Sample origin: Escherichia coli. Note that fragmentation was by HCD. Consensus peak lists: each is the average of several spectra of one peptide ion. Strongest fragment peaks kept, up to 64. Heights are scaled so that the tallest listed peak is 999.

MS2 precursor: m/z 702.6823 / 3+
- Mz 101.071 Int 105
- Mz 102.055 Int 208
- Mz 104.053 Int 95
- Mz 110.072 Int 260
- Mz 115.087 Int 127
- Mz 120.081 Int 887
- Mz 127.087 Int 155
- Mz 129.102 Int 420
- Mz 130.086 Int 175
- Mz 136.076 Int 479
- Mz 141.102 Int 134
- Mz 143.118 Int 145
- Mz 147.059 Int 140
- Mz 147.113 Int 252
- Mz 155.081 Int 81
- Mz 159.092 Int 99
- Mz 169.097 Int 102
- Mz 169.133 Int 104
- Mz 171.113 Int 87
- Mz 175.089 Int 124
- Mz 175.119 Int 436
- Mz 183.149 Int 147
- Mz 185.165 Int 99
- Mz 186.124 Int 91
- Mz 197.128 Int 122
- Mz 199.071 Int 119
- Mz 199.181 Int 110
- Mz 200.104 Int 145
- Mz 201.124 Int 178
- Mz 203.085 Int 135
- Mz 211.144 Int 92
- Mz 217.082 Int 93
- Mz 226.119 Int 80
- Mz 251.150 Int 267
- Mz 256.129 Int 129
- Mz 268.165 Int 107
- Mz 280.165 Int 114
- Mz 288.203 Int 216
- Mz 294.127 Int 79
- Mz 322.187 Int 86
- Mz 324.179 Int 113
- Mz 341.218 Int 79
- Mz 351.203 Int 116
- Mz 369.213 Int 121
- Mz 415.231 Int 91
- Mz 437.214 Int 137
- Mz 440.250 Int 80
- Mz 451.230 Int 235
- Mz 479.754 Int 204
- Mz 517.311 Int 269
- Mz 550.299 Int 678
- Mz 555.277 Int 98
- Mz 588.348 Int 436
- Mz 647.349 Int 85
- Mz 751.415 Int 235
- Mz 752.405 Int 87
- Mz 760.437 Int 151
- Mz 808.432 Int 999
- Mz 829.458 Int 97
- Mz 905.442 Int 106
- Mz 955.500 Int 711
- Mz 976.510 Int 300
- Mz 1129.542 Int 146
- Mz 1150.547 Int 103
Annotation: 101.07 Imm-Q, 102.06 Imm-E, 104.05 Imm-M, 110.07 Imm-H, 120.08 Imm-F, 136.08 Imm-Y, 169.13 internal-VP-CO, 175.12 y1+, 183.15 internal-PL-CO, 197.13 internal-VP, 199.07 internal-SE-H2O, 201.12 internal-LS, 211.14 internal-PL, 217.08 internal-SE, 226.12 b4++, 251.15 b2+, 288.20 y2+, 322.19 b3+, 324.18 b6++, 415.23 b8-H2O++, 437.21 internal-HAEV, 451.23 b4+, 479.75 b9-H2O++, 517.31 y4+, 550.30 b5+, 588.35 y5+, 647.35 b6+, 751.42 y6+, 752.41 y6+ iso1, 760.44 b7+, 808.43 y7+, 829.46 b8-H2O+, 955.50 y8+, 976.51 b9+
Top candidate: IHAEVPLSEM(+43.99)FGYATQLR
Assignment confidence: secure
Molecular formula: C94H144N24O29S; Monoisotopic mass: 2105.0252 Da; Matched intensity: 69%; Cleavages seen: 14 of 17; Protein match: Elongation factor G (fusA, P0A6M8); Position in protein: 654-671; Taxon: Escherichia coli; Residues whose order the peaks leave open: I1-H2, S8-E9, T15-Q16